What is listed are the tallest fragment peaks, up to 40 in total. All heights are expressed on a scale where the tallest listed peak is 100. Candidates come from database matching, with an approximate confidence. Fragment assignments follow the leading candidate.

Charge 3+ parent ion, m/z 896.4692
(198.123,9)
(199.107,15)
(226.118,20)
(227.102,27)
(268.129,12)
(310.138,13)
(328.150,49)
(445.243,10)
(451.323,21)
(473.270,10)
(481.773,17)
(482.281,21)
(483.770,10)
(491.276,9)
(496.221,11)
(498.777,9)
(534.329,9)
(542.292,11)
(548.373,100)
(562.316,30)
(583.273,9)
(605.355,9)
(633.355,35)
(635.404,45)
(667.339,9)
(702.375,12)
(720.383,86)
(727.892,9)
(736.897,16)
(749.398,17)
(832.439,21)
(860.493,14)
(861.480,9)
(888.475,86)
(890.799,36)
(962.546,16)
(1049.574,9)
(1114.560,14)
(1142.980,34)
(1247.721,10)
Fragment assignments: y1 at 451.32; y2 at 548.37; y3 at 635.40; y6 at 962.55; y6^2+ at 481.77; y7 at 1049.57; y11^2+ at 736.90; b2 at 491.28; b3 at 562.32; b4 at 633.36; b5 at 720.38; b7 at 888.48; b9 at 1114.56; y11-H2O^2+ at 727.89; b2-H2O at 473.27; b5-H2O at 702.38; a3 at 534.33; a4 at 605.36; prec-NH3^3+ at 890.80; internal PQ-CO at 198.12; internal TP at 199.11; internal PQ at 226.12; internal PE at 227.10; internal PET-H2O at 310.14; internal PET at 328.15
Putative peptide: [TMTpro]-EGAASPAPETPQPTSPETSPK[TMTpro]
Estimated confidence: 99%
Monoisotopic mass: 2686.3947 Da; Precursor error: -3.3 ppm; Matched intensity: 77%; Bond coverage: 12 of 20; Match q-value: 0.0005; Protein: Coiled-coil domain-containing protein 9 (CCDC9, Q9Y3X0); Position in protein: 372-392; Observed mass: 2686.386 Da; Order not fixed by the main ion series: E1-G2, P6-A7, P8-E9, P11-T14, P16-T18

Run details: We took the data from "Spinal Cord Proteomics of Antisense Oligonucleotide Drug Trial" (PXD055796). Source organism: Homo sapiens. Protease used: trypsin. Instrument: Orbitrap Astral (fragmentation by HCD).